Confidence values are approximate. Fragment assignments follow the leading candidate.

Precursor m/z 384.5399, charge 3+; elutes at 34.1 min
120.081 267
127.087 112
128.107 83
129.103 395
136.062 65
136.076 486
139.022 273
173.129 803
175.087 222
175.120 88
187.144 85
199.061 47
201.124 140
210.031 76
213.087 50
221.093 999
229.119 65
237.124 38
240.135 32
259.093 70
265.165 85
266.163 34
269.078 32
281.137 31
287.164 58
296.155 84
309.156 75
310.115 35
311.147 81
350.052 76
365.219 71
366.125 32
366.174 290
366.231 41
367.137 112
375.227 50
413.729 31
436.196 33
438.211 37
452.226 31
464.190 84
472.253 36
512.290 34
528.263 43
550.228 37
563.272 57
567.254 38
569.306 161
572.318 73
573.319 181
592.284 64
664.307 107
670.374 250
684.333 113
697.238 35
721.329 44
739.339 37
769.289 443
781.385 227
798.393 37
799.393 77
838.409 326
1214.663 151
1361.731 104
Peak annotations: y3 +KEV (375.227), y5 +GH (569.306), y6 +D (684.333), y7 +P (781.385), y8 +G (838.409), b2 +TV (201.124), y2-H2O (229.119), a2 (173.129), internal-DGH (310.115), internal-DGHK (438.211), internal-GHKE (452.226), internal-PDGHKE (664.307)
Shortlist:
1) TVIGPDGHKEV, secure
Modified residues: none; Calculated monoisotopic mass: 1150.5982 Da; Share of listed intensity explained: 25%; Backbone bonds with an ion: 6 of 10; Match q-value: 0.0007; Protein match: Fibrinogen alpha chain (FGA, P02671); Organism: Homo sapiens; Measured neutral mass: 1150.598 Da

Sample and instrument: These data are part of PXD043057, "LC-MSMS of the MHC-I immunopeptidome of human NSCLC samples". Sample source (organism): Homo sapiens. Sample details: material: lung tumor tissue; clinical group: non-small cell lung carcinoma; extract: MHC class I immunoprecipitation (W6/32), eluted peptides. Measurement was carried out with no protease digestion. The mass spectrometer was orbitrap.